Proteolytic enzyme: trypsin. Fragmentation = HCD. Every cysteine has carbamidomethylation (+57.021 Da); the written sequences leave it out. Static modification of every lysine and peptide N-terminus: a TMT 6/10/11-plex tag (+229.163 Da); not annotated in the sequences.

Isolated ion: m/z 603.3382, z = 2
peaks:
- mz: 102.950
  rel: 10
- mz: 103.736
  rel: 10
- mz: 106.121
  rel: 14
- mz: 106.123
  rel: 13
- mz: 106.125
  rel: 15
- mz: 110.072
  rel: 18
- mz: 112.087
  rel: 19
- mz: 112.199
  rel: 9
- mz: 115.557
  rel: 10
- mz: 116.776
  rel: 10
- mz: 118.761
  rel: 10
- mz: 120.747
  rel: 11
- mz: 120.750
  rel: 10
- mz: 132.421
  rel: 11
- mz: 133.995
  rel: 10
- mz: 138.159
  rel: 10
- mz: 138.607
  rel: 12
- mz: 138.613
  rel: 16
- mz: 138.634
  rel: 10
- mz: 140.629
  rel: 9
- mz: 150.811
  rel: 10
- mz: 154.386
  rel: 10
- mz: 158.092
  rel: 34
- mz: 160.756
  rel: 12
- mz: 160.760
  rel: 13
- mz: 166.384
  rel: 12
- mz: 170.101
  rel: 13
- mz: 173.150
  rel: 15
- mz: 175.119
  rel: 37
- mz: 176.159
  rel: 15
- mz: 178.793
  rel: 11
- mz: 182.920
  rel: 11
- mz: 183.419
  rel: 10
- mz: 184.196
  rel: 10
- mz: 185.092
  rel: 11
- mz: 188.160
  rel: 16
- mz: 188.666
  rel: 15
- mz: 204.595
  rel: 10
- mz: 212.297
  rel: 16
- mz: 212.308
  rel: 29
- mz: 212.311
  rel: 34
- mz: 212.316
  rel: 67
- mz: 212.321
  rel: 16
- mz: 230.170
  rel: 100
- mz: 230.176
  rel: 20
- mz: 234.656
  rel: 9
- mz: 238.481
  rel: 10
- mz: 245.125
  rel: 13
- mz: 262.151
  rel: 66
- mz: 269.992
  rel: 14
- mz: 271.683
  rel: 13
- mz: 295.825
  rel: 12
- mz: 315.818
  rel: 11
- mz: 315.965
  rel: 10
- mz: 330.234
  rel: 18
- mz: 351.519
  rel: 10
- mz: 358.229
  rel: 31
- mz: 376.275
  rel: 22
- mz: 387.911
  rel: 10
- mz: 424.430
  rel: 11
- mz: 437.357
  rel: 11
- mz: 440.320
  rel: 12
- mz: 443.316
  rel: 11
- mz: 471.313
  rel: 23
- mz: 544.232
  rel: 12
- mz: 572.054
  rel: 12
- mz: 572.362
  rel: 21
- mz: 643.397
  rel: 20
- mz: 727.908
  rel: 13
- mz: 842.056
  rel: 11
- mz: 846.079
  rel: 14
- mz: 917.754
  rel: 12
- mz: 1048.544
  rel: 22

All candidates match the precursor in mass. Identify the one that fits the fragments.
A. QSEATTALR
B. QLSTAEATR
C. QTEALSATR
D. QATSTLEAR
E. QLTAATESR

Answer: E
Matching the b and y ions to the spectrum gives 2 for A, 3 for B, 2 for C, 2 for D and 6 for E.

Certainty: near certain
Fragment matches: 112.09 (imm. R-NH3); 158.09 (y1-NH3); 175.12 (y1); 230.17 (tag ion); 245.13 (y2-NH3); 262.15 (y2); 330.23 (a1); 358.23 (b1); 443.32 (a2); 471.31 (b2); 572.36 (b3); 643.40 (b4)